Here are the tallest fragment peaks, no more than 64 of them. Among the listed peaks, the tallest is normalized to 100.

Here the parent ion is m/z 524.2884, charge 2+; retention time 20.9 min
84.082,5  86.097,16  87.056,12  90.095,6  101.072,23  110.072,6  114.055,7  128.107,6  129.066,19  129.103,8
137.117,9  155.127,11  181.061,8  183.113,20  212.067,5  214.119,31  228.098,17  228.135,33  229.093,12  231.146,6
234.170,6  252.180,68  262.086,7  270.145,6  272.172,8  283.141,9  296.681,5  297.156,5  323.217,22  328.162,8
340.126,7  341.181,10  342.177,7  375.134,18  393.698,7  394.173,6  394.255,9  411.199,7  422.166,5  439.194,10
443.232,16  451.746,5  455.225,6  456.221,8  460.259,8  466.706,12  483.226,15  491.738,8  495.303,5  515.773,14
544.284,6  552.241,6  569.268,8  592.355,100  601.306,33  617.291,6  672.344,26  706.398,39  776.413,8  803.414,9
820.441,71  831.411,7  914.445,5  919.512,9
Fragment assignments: 87.06 is imm N | 101.07 is a2 | 129.07 is b2 | 137.12 is y1-H2O | 155.13 is y1 | 214.12 is int VN | 228.14 is b3 | 229.09 is int NN | 234.17 is y2-H2O | 252.18 is y2 | 270.15 is int PTA | 296.68 is y6²⁺ | 323.22 is y3 | 328.16 is int VNN | 341.18 is int PTAA | 342.18 is b4 | 394.26 is y4 | 439.19 is b5-NH3 | 451.75 is y9-NH3²⁺ | 456.22 is b5 | 460.26 is y9²⁺ | 495.30 is y5 | 515.77 is precursor-NH3²⁺ | 592.36 is y6 | 706.40 is y7 | 803.41 is y8-NH3 | 820.44 is y8 | 919.51 is y9
First choice: GAVNNPTAAPK[Label:13C(6)15N(2)] (firm)
Calculated monoisotopic mass: 1046.5600 Da
Precursor mass error: +2.1 ppm
Intensity explained: 62%
Bonds covered: 9 of 10
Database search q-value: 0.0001
Organism: Drosophila melanogaster
Observed mass: 1046.562 Da
Residues the ladder does not order: G1-A2

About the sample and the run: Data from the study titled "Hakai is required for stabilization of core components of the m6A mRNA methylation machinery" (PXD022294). In terms of species, the sample is from Drosophila melanogaster. Sample conditions: strain: S2R+; material: cells; silac mix: Hakai knockdown (heavy) vs lacZ control knockdown (light), forward. Cleavage enzyme: trypsin. The spectra come from Q Exactive Plus, and fragmentation was by HCD.